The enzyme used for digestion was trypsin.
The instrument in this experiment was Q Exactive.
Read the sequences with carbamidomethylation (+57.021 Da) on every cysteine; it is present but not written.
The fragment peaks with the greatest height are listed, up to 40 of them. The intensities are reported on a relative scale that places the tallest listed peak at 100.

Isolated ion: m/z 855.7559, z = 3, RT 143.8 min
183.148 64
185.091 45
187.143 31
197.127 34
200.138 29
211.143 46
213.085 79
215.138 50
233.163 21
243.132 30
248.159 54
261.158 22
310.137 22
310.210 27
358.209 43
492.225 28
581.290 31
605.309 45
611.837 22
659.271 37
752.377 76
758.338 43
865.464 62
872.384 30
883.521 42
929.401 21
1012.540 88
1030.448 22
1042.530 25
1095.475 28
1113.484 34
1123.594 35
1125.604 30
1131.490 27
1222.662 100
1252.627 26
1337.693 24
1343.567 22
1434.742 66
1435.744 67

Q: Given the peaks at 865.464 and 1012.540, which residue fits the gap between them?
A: Spacing 147.076 -> phenylalanine (F), residue mass 147.068.

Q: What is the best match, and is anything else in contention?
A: ATFSHDVNGTTPDPLFLFLEDTK
Conf.: 99%

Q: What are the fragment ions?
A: int PL-CO 183.148 | int PD-CO 185.091 | int PL 211.143 | int PD 213.085 | int LE-CO 215.138 | int LF-CO 233.163 | int LE 243.132 | y2 248.159 | int LF 261.158 | int PDP 310.137 | int PLF 358.209 | y4 492.225 | y5 605.309 | y10^2+ 611.837 | b6 659.271 | y6 752.377 | b7 758.338 | y7 865.464 | b8 872.384 | b9 929.401 | y8 1012.540 | b10 1030.448 | b11-H2O 1113.484 | y9 1125.604 | b11 1131.490 | y10 1222.662 | y11 1337.693 | b13 1343.567 | y12 1434.742 | y12 isotope 1435.744

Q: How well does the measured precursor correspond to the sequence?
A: A theoretical m/z of 855.7551 puts the error at +0.9 ppm.

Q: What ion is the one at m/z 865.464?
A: The peak at m/z 865.464 is the ion y7, which here means the last 7 residues (LFLEDTK), charge 1+.

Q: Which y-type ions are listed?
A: y2, y4, y5, y6, y7, y8, y9, y10, y11 and y12.